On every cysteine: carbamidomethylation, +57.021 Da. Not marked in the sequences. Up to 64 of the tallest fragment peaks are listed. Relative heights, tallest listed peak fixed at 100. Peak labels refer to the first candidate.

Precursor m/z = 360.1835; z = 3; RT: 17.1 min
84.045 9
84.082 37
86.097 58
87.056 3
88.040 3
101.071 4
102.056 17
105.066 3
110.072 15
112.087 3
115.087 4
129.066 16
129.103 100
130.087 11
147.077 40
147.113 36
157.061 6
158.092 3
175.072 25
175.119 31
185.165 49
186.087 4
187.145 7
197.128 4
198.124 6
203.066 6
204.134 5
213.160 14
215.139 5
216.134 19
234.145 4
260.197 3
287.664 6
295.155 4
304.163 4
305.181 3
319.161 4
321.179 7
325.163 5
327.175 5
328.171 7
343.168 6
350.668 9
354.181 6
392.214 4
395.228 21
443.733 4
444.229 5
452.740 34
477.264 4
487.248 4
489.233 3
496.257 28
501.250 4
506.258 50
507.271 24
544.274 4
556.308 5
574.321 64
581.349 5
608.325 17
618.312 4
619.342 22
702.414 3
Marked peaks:
  129.103 y1-H2O
  574.321 y6
  147.077 a2
  84.082 Imm-K-NH3
  147.113 y1
  452.740 y9(2+)
  496.257 y10(2+)
  175.072 b2
  395.228 y8(2+)
  216.134 y2-H2O
  130.087 y1-NH3
  321.179 y3
  157.061 b2-H2O
  354.181 prec-H2O(3+)
  287.664 y6(2+)
  444.229 y9-NH3(2+)
  556.308 y6-H2O
  487.248 y10-H2O(2+)
  443.733 y9-H2O(2+)
  477.264 y5
  234.145 y2
  702.414 y7
  88.040 Imm-D
Best match: SSDSKPGVSSK - 99%
Theoretical neutral mass: 1077.5302 Da
Error: -1.4 ppm
Matched intensity: 51%
Bonds covered: 9 of 10
Source protein: FMR1-interacting protein NUFIP2 (NUFIP2, Q7Z417)
Location: 303-313
Protein's organism: Homo sapiens
Stretches of unproven order: G7-V8

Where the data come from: Taxon: Homo sapiens. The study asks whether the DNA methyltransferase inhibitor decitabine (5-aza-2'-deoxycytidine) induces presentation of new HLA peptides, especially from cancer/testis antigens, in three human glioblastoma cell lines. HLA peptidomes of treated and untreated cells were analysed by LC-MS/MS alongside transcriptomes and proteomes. Sample conditions: material: glioblastoma cell line cells. Tandem mass spectra were obtained by HCD.